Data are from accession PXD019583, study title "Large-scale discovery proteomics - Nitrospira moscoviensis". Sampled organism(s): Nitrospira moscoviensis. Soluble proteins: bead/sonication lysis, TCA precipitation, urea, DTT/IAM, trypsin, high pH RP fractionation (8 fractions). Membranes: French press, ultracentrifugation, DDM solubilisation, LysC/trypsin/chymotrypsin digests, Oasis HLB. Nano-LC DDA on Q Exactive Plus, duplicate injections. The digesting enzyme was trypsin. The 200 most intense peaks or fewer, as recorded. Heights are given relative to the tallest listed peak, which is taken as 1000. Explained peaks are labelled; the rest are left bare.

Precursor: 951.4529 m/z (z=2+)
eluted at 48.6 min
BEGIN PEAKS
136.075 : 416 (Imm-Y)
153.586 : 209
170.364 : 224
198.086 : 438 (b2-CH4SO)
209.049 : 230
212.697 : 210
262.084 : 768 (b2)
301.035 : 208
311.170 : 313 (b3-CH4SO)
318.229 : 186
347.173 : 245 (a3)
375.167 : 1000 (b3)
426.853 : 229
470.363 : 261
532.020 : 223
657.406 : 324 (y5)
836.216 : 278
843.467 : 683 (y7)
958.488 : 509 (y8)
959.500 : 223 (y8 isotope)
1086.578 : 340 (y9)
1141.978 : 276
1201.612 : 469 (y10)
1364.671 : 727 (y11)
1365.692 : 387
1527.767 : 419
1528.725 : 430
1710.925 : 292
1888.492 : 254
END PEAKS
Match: M[+15.9949]NIYYDKDADIQQIR (near certain)
Mods: oxidation on M1 | Molecular formula: C82H128N22O28S | Monoisotopic mass: 1900.8989 Da | Precursor error: -4.0 ppm | Organism: Nitrospira moscoviensis